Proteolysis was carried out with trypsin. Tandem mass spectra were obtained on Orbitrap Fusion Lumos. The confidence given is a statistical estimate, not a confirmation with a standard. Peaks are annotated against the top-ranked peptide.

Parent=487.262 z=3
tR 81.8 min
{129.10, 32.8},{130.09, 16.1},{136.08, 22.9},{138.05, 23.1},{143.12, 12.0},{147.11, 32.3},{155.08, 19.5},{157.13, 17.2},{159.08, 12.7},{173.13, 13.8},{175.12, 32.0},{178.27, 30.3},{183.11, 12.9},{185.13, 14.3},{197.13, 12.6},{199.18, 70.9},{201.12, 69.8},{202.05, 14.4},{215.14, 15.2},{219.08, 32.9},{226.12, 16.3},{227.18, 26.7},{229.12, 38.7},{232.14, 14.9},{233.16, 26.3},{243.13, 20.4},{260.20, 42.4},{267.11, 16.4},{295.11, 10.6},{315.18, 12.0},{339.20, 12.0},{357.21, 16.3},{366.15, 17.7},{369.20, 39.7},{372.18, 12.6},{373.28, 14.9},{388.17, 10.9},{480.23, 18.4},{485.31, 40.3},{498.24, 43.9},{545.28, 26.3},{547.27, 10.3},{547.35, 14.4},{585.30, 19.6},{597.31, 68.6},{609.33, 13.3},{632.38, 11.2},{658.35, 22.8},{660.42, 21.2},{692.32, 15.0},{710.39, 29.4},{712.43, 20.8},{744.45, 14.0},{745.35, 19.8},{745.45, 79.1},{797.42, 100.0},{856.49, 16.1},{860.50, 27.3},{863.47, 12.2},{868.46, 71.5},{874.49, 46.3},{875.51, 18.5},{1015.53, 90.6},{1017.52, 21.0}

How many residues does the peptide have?
It has 13 residues.

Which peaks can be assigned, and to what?
175.12: y1 +R, 232.14: y2 +G, 369.20: y3 +H, 498.24: y4 +E, 597.31: y5 +V, 710.39: y6 +I, 797.42: y7 +S, 868.46: y8 +A, 1015.53: y9 +F, 227.18: b2 +LL, 863.47: b8, 480.23: y4-H2O, 199.18: a2, 366.15: AM(+15.99)F internal

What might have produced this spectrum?
LLAM(+15.99)FASIVEHGR
Confidence: 99%

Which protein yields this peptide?
AAA+ ATPase domain-containing protein (g.40553, A0A1B6F8M3, Cuerna arida), residues 197 to 209; the same sequence is also encoded elsewhere (other genes: 1).

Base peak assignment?
m/z 797.42: y7, the last 7 residues (SIVEHGR), charge 1+.

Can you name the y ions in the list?
y1, y2, y3, y4, y5, y6, y7, y8 and y9.

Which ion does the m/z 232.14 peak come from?
The annotation at m/z 232.14 is y2, which stands for the last 2 residues (GR), charge 1+.